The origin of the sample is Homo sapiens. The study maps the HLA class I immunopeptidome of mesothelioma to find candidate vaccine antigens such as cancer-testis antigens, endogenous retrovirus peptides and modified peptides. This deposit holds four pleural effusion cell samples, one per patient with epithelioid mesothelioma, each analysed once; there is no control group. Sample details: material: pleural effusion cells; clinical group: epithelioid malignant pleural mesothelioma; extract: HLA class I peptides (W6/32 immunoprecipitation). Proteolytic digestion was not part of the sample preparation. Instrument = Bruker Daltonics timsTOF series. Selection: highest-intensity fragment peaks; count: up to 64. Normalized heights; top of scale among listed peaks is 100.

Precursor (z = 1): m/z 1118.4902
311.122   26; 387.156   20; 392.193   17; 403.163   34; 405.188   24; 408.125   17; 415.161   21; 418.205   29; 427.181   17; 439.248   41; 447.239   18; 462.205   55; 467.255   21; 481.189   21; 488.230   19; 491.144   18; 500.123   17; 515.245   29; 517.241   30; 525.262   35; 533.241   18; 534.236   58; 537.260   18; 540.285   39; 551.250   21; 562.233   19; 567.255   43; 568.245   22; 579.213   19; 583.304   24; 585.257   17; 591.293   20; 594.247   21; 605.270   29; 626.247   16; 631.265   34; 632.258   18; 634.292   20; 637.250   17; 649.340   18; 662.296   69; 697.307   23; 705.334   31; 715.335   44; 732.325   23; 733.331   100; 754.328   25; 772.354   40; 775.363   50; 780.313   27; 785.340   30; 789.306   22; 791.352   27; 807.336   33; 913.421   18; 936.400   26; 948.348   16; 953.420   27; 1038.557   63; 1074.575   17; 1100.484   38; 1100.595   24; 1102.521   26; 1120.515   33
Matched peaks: 585.26 = y5, 732.33 = y6 +F, 387.16 = b3 +AEW, 534.24 = b4 +F, 662.30 = b5 +Q, 733.33 = b6 +A, 953.42 = b8 +GY, 568.25 = y5-NH3, 715.34 = b6-H2O, 772.35 = b7-H2O, 936.40 = b8-NH3, 634.29 = a5, 705.33 = a6, 1100.48 = prec-H2O
Candidate: AEWFQAGYF
ID confidence: very high, 99%
Modified residues: none; Chemical formula: C56H67N11O14; Calculated mass: 1117.4869 Da; Precursor error: -3.6 ppm; Matched intensity: 29%; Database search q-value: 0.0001; Observed mass: 1117.483 Da; Residues the ladder does not order: A1-W3, G7-Y8